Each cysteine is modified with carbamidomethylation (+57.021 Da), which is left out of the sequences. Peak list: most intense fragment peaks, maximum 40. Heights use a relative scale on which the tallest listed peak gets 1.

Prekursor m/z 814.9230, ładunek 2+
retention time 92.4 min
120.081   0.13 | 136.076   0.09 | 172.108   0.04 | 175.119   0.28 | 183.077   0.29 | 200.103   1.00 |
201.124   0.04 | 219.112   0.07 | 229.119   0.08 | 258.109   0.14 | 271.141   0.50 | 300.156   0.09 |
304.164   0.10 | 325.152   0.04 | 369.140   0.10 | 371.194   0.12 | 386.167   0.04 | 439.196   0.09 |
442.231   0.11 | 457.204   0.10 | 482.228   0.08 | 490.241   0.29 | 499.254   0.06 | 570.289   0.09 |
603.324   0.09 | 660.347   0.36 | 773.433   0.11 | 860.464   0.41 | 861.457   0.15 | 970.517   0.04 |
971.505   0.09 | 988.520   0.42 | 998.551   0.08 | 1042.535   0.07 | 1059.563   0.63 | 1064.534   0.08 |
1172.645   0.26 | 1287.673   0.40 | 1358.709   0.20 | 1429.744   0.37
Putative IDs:
  AQAADLAQSLGIWER (firm)
Modifications: none
Calculated monoisotopic mass: 1627.8318 Da
Intensity explained: 88%
Bond coverage: 13 of 14
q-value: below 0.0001
Precursor neutral mass: 1627.831 Da
Order not shown by the fragments: A1-Q2
Assignments:
175.119	y_1
304.164	y_2
490.241	y_3
603.324	y_4
660.347	y_5
773.433	y_6
860.464	y_7
988.520	y_8
1059.563	y_9
1172.645	y_10
1287.673	y_11
1358.709	y_12
1429.744	y_13
200.103	b_2
271.141	b_3
457.204	b_5
570.289	b_6
970.517	y_8-H2O
971.505	y_8-NH3
1042.535	y_9-NH3
183.077	b_2-NH3
325.152	b_4-NH3
439.196	b_5-H2O
172.108	a_2
201.124	int(SL)
229.119	int(DL)
258.109	int(AAD)
300.156	int(ADL)
371.194	int(AADL)
386.167	int(QAAD)

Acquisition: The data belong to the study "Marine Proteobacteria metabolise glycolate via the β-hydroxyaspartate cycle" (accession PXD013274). This one is from Paracoccus denitrificans PD1222. Sample conditions: strain: PD1222; material: cells; time: mid-exponential phase; extract: SDS lysate, tryptic peptides (SP3). Enzymatic digestion was performed using trypsin. MS/MS acquired on Q Exactive.